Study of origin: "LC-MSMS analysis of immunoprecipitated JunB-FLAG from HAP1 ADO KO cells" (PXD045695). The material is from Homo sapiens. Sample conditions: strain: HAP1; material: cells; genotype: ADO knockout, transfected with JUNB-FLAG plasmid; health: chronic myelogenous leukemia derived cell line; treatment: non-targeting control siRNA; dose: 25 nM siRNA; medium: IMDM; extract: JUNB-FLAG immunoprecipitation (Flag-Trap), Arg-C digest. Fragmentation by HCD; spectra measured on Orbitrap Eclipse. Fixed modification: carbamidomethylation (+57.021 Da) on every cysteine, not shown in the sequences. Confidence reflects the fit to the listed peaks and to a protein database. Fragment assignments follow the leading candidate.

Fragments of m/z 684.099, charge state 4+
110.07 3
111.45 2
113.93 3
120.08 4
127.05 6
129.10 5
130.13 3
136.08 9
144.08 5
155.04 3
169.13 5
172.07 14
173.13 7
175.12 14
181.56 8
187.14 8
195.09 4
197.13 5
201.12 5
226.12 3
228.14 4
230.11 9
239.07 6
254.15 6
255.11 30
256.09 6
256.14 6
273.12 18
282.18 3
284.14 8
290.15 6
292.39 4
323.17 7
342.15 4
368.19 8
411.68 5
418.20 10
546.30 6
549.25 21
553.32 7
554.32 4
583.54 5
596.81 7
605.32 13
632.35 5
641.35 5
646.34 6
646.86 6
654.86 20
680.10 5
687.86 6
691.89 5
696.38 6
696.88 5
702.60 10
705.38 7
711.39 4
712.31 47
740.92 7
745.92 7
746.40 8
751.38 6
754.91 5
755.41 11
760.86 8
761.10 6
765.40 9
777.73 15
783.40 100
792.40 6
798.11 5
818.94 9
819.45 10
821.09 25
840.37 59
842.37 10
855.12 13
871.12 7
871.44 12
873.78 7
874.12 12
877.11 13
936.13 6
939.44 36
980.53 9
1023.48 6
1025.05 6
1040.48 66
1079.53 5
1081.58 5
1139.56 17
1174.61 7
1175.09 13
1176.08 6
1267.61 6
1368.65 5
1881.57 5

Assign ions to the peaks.
* 175.12 = y1 +R
* 290.15 = y2 +D
* 418.20 = y3 +Q
* 549.25 = y4 +M
* 712.31 = y5 +Y
* 840.37 = y6 +Q
* 939.44 = y7 +V
* 1040.48 = y8 +T
* 1139.56 = y9 +V
* 1267.61 = y10 +Q
* 1368.65 = y11 +T
* 792.40 = y13++ +SK
* 1174.61 = y19++
* 783.40 = y19+++
* 821.09 = y20+++ +L
* 873.78 = y22+++ +GT
* 172.07 = b2 +NG
* 273.12 = b3 +T
* 411.68 = y6-H2O++
* 155.04 = b2-NH3
* 255.11 = b3-H2O
* 256.09 = b3-NH3
* 368.19 = b4-H2O
* 765.40 = b7-NH3
* 144.08 = a2
* 173.13 = internal VT-CO
* 201.12 = internal VT
* 228.14 = internal QV
* 230.11 = internal TQ
* 256.14 = internal PW-CO
* 284.14 = internal PW
* 553.32 = internal PWLR
* 136.08 = imm. Y
* 874.12 = y22+++ M+1

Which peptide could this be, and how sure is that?
NGTLPWLRPDSKTQVTVQYMQDR (0.99)

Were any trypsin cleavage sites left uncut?
1 left uncut: after K12.